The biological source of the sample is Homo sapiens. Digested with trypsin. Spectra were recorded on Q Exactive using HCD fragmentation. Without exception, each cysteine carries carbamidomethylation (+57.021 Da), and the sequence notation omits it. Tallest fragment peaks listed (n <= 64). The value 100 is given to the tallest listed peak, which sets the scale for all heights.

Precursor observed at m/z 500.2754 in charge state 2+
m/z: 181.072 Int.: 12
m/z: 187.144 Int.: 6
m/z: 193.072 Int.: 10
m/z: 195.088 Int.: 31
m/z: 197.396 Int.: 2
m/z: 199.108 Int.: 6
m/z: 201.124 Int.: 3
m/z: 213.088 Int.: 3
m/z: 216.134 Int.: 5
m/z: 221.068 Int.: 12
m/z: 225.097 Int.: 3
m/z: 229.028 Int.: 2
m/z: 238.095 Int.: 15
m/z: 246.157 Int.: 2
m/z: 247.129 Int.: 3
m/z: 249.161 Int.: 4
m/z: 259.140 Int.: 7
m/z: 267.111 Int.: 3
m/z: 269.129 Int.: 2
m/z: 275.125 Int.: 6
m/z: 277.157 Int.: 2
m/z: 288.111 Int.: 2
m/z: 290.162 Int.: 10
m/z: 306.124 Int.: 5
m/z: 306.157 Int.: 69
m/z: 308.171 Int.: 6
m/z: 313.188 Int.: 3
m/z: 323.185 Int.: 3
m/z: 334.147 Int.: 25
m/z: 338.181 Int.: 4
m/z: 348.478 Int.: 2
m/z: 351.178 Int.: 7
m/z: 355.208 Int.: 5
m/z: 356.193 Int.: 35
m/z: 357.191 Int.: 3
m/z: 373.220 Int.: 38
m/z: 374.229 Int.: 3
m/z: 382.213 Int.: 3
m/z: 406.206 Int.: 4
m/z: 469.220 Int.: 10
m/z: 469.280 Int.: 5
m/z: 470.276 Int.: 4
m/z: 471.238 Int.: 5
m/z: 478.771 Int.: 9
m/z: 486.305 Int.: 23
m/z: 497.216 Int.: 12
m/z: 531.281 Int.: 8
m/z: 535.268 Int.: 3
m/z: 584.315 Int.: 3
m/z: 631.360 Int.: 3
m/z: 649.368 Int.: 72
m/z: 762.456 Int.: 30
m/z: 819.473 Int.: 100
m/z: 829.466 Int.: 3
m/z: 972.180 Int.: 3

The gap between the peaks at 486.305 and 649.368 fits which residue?
The difference is 163.063, which corresponds to tyrosine (Y), residue mass 163.063.

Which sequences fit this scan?
[Carbamyl]-HGLYLPTR
Assignment confidence: fairly high

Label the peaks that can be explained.
373.220 y(3); 486.305 y(4); 649.368 y(5); 762.456 y(6); 819.473 y(7); 181.072 b(1); 238.095 b(2); 351.178 b(3); 259.140 y(2)-NH3; 355.208 y(3)-H2O; 356.193 y(3)-NH3; 469.280 y(4)-NH3; 631.360 y(5)-H2O; 323.185 a(3); 199.108 PT internal; 249.161 LY-CO internal; 277.157 LY internal

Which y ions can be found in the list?
y3, y4, y5, y6 and y7.